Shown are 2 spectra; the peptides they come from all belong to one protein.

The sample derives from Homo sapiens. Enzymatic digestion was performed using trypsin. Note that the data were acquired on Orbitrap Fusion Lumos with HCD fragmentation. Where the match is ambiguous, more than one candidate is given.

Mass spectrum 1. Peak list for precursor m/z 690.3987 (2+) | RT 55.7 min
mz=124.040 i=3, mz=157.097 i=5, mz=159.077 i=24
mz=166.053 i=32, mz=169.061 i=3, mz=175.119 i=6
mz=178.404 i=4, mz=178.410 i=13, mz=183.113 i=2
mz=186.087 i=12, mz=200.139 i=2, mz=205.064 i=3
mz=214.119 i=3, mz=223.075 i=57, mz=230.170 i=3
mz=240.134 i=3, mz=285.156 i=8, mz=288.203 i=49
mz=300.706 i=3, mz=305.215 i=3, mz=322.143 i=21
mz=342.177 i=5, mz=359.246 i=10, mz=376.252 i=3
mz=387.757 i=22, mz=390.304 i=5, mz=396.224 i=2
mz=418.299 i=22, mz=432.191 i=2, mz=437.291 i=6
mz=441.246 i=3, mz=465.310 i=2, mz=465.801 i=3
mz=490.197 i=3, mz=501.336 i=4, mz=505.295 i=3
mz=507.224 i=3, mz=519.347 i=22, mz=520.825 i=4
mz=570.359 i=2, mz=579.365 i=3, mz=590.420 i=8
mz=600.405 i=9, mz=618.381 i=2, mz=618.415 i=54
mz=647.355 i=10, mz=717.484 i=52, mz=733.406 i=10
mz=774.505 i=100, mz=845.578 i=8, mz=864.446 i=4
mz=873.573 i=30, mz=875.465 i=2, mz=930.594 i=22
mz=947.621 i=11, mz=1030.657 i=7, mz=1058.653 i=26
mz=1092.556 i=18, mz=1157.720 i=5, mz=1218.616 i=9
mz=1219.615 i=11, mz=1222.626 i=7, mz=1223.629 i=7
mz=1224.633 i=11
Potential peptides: {"[TMTpro]-ITVVGVGQVGM[Oxidation]": "very high"}
Assignments:
mz=124.040 i=3 id=unknown, mz=157.097 i=5 id=internal VG, mz=159.077 i=24 id=y2-CH4SO
mz=166.053 i=32 id=y1, mz=169.061 i=3 id=unknown, mz=175.119 i=6 id=unknown
mz=178.404 i=4 id=unknown, mz=178.410 i=13 id=unknown, mz=183.113 i=2 id=unknown
mz=186.087 i=12 id=internal GQ, mz=200.139 i=2 id=unknown, mz=205.064 i=3 id=y2-H2O
mz=214.119 i=3 id=internal GVG, mz=223.075 i=57 id=y2, mz=230.170 i=3 id=unknown
mz=240.134 i=3 id=unknown, mz=285.156 i=8 id=internal VGQ, mz=288.203 i=49 id=unknown
mz=300.706 i=3 id=unknown, mz=305.215 i=3 id=tag ion, mz=322.143 i=21 id=y3
mz=342.177 i=5 id=internal GVGQ, mz=359.246 i=10 id=unknown, mz=376.252 i=3 id=unknown
mz=387.757 i=22 id=unknown, mz=390.304 i=5 id=a1, mz=396.224 i=2 id=unknown
mz=418.299 i=22 id=b1, mz=432.191 i=2 id=y4-H2O, mz=437.291 i=6 id=unknown
mz=441.246 i=3 id=unknown, mz=465.310 i=2 id=unknown, mz=465.801 i=3 id=unknown
mz=490.197 i=3 id=y5-NH3, mz=501.336 i=4 id=b2-H2O, mz=505.295 i=3 id=unknown
mz=507.224 i=3 id=y5, mz=519.347 i=22 id=b2, mz=520.825 i=4 id=unknown
mz=570.359 i=2 id=unknown, mz=579.365 i=3 id=unknown, mz=590.420 i=8 id=a3
mz=600.405 i=9 id=b3-H2O, mz=618.381 i=2 id=unknown, mz=618.415 i=54 id=b3
mz=647.355 i=10 id=unknown, mz=717.484 i=52 id=b4, mz=733.406 i=10 id=unknown
mz=774.505 i=100 id=b5, mz=845.578 i=8 id=a6, mz=864.446 i=4 id=unknown
mz=873.573 i=30 id=b6, mz=875.465 i=2 id=unknown, mz=930.594 i=22 id=b7
mz=947.621 i=11 id=unknown, mz=1030.657 i=7 id=a8, mz=1058.653 i=26 id=b8
mz=1092.556 i=18 id=unknown, mz=1157.720 i=5 id=b9, mz=1218.616 i=9 id=unknown
mz=1219.615 i=11 id=unknown, mz=1222.626 i=7 id=unknown, mz=1223.629 i=7 id=unknown
mz=1224.633 i=11 id=unknown

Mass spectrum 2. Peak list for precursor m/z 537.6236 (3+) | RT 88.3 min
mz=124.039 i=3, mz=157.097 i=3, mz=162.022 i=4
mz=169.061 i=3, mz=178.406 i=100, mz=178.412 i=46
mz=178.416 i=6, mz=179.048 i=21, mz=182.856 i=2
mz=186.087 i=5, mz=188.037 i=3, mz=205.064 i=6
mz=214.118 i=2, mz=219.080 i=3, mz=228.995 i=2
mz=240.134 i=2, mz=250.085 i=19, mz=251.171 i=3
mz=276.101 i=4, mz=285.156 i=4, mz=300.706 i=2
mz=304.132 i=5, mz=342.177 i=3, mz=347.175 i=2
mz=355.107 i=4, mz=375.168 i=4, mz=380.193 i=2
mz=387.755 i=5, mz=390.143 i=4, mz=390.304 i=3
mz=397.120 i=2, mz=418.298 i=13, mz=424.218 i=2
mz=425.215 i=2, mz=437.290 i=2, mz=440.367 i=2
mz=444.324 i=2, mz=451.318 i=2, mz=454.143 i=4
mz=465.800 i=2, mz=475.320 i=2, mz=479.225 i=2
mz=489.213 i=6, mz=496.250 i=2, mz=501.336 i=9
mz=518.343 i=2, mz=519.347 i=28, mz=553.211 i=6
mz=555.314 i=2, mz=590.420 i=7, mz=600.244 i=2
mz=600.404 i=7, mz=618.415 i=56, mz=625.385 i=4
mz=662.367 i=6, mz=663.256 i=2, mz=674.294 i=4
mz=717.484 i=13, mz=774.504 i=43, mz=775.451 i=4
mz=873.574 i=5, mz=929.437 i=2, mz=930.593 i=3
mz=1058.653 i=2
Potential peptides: {"[TMTpro]-ITVVGVGQVGM[Oxidation]AC[Carbamidomethyl]": "very high"}
Assignments:
mz=124.039 i=3 id=unknown, mz=157.097 i=3 id=internal VG, mz=162.022 i=4 id=unknown
mz=169.061 i=3 id=unknown, mz=178.406 i=100 id=unknown, mz=178.412 i=46 id=unknown
mz=178.416 i=6 id=unknown, mz=179.048 i=21 id=y1, mz=182.856 i=2 id=unknown
mz=186.087 i=5 id=internal GQ, mz=188.037 i=3 id=unknown, mz=205.064 i=6 id=internal GM[Oxidation]
mz=214.118 i=2 id=internal GVG, mz=219.080 i=3 id=internal M[Oxidation]A, mz=228.995 i=2 id=unknown
mz=240.134 i=2 id=unknown, mz=250.085 i=19 id=y2, mz=251.171 i=3 id=unknown
mz=276.101 i=4 id=internal GM[Oxidation]A, mz=285.156 i=4 id=internal VGQ, mz=300.706 i=2 id=unknown
mz=304.132 i=5 id=internal VGM[Oxidation], mz=342.177 i=3 id=internal GVGQ, mz=347.175 i=2 id=unknown
mz=355.107 i=4 id=unknown, mz=375.168 i=4 id=internal VGM[Oxidation]A, mz=380.193 i=2 id=unknown
mz=387.755 i=5 id=unknown, mz=390.143 i=4 id=y4-CH4SO, mz=390.304 i=3 id=a1
mz=397.120 i=2 id=y3, mz=418.298 i=13 id=b1, mz=424.218 i=2 id=unknown
mz=425.215 i=2 id=unknown, mz=437.290 i=2 id=unknown, mz=440.367 i=2 id=unknown
mz=444.324 i=2 id=unknown, mz=451.318 i=2 id=unknown, mz=454.143 i=4 id=y4
mz=465.800 i=2 id=unknown, mz=475.320 i=2 id=unknown, mz=479.225 i=2 id=unknown
mz=489.213 i=6 id=y5-CH4SO, mz=496.250 i=2 id=unknown, mz=501.336 i=9 id=b2-H2O
mz=518.343 i=2 id=unknown, mz=519.347 i=28 id=b2, mz=553.211 i=6 id=y5
mz=555.314 i=2 id=unknown, mz=590.420 i=7 id=a3, mz=600.244 i=2 id=unknown
mz=600.404 i=7 id=b3-H2O, mz=618.415 i=56 id=b3, mz=625.385 i=4 id=unknown
mz=662.367 i=6 id=unknown, mz=663.256 i=2 id=unknown, mz=674.294 i=4 id=y7-CH4SO
mz=717.484 i=13 id=b4, mz=774.504 i=43 id=b5, mz=775.451 i=4 id=unknown
mz=873.574 i=5 id=b6, mz=929.437 i=2 id=unknown, mz=930.593 i=3 id=b7
mz=1058.653 i=2 id=b8

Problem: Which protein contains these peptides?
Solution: L-lactate dehydrogenase B chain (LDHB, P07195).

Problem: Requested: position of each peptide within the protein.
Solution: ITVVGVGQVGM (24-34), ITVVGVGQVGMAC (24-36).

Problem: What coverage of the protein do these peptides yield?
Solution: That is 13 of 334 residues, so 4%.